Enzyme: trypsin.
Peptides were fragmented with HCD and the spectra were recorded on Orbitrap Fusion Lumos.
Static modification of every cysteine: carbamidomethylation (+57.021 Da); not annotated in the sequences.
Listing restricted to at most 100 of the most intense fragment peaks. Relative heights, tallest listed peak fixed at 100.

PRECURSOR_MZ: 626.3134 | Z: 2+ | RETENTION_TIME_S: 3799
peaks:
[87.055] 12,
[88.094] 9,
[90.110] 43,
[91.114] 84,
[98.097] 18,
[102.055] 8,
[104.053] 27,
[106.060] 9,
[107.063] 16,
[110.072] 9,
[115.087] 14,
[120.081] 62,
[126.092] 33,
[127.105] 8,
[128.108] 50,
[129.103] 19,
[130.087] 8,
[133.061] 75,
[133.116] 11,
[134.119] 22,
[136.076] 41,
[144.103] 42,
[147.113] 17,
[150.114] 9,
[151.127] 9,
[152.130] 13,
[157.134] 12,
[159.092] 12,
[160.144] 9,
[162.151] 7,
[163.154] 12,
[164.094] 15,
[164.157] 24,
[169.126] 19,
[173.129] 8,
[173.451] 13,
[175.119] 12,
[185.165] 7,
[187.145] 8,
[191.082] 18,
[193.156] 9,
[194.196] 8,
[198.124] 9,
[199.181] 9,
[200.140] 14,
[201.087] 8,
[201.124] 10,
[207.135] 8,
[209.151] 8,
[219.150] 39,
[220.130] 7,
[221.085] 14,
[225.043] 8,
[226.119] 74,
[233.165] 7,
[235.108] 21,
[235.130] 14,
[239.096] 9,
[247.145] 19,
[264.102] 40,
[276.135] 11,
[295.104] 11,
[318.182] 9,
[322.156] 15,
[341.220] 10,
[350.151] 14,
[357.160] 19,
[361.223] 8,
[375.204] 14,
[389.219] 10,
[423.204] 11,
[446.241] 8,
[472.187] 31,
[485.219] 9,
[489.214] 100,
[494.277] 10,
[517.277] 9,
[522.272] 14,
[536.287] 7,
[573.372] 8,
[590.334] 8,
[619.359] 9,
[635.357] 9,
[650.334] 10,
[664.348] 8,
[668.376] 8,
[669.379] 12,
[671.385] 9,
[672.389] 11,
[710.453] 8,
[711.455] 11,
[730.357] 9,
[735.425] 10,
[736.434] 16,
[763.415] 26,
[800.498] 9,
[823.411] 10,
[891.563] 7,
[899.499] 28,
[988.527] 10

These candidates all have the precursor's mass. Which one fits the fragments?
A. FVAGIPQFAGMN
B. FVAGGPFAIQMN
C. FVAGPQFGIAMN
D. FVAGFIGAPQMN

FVAGFIGAPQMN, candidate D. The number of matched b and y ions is 6 for A, 6 for B, 6 for C and 11 for D.

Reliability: 99%
Fragment matches: 489.214: y4 | 133.061: y1 | 226.119: int GAP | 120.081: imm. F | 264.102: y2 | 219.150: a2 | 472.187: y4-NH3 | 104.053: imm. M | 763.415: b8 | 247.145: b2 | 357.160: int PQM | 375.204: b4 | 522.272: b5 | 87.055: imm. N | 276.135: int AGF | 389.219: int AGFI | 735.425: a8 | 494.277: a5 | 988.527: b10 | 635.357: b6 | 318.182: b3 | 730.357: y7